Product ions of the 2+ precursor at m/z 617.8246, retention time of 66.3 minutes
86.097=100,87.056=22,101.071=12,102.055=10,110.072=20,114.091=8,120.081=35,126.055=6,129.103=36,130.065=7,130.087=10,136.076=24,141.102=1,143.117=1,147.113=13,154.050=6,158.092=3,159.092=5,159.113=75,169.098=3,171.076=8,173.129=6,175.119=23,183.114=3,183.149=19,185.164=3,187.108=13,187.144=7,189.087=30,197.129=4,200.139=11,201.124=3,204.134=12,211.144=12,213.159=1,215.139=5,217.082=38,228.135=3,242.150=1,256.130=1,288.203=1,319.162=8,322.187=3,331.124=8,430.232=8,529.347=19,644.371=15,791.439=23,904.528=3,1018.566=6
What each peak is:
| m/z | ion |
|---|---|
| 175.119 | y1 |
| 288.203 | y2 |
| 529.347 | y4 |
| 644.371 | y5 |
| 791.439 | y6 |
| 904.528 | y7 |
| 1018.566 | y8 |
| 217.082 | b2 |
| 331.124 | b3 |
| 158.092 | y1-NH3 |
| 189.087 | a2 |
| 200.139 | int. NL-CO |
| 228.135 | int. NL |
| 242.150 | int. LQ |
| 86.097 | immonium L/I |
| 87.056 | immonium N |
| 101.071 | immonium Q |
| 102.055 | immonium E |
| 120.081 | immonium F |
Putative peptide: SENLFDLQLR (confidence 99%)
Modified residues: none
Molecular formula: C54H87N15O18
Theoretical neutral mass: 1233.6354 Da
Intensity explained: 52%
Bonds covered: 7 of 9
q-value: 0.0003
Neutral mass: 1233.635 Da
Order not shown by the fragments: S1-E2, L7-Q8

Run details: Sample from Arabidopsis thaliana. Experimental condition: strain: Col-0; material: roots; treatment: naphthyl acetic acid; dose: 5 µM; time: 3 days after treatment (17 days growth); medium: 0.3x Murashige and Skoog, 1% sucrose, liquid; extract: anti-GFP co-immunoprecipitation of crosslinked microsomes. The digest was prepared with trypsin. Instrument | Q Exactive.